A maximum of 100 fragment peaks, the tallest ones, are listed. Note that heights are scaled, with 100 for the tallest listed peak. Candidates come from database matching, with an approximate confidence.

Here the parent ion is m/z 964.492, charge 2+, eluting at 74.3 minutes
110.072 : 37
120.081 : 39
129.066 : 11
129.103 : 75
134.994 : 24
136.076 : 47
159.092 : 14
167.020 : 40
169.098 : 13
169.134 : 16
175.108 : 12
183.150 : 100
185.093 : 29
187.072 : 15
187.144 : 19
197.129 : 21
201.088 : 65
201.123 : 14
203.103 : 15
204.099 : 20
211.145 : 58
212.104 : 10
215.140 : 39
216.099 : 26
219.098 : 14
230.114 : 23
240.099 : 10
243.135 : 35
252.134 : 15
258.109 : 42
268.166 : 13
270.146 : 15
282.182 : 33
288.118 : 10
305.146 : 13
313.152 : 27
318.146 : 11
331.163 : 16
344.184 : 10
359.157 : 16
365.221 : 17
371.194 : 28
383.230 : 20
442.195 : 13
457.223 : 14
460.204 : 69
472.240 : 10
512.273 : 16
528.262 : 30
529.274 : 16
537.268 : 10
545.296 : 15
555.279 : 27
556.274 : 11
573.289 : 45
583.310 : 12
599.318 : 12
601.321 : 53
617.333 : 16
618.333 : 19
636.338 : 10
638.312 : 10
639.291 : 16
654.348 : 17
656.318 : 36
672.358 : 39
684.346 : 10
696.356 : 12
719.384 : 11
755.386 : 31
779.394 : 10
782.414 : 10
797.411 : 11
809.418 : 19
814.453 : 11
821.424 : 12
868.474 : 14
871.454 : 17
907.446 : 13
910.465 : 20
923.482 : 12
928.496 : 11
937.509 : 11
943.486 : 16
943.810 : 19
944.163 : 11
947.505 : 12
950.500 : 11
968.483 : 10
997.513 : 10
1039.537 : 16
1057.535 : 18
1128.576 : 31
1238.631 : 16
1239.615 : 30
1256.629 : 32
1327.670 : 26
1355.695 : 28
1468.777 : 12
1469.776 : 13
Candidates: {"TTQELVQAFTHAPATLEA": "high, 99%"}
Elemental formula: C85H134N22O29 | Monoisotopic mass: 1926.9687 Da | Matched intensity: 44% | Bonds covered: 12 of 17 | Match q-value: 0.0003 | Organism: Homo sapiens | Neutral mass: 1926.969 Da
Matched peaks: 219.10 is y2, 601.32 is y6, 809.42 is y8, 910.47 is y9, 1057.54 is y10, 529.27 is y10^2, 1128.58 is y11, 1355.70 is y13, 1468.78 is y14, 203.10 is b2, 331.16 is b3, 460.20 is b4, 573.29 is b5, 672.36 is b6, 871.45 is b8, 1256.63 is b11, 1327.67 is b12, 201.09 is y2-H2O, 583.31 is y6-H2O, 185.09 is b2-H2O, 313.15 is b3-H2O, 442.20 is b4-H2O, 555.28 is b5-H2O, 654.35 is b6-H2O, 782.41 is b7-H2O, 1238.63 is b11-H2O, 1239.62 is b11-NH3, 175.11 is a2, 545.30 is a5, 252.13 is internal PAT-H2O, 270.15 is internal PAT, 344.18 is internal TLE, 359.16 is internal TQE, 371.19 is internal QEL, 383.23 is internal PATL, 457.22 is internal AFTH, 472.24 is internal TQEL, 512.27 is internal PATLE, 110.07 is imm. H, 120.08 is imm. F, 1469.78 is y14+i

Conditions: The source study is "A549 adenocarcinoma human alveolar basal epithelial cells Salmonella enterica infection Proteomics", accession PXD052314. The study covers Escherichia coli and Homo sapiens. The sample: strain: A549; material: cells. The peptides were measured without protease digestion. Instrument: Orbitrap Exploris 480; fragmentation: HCD.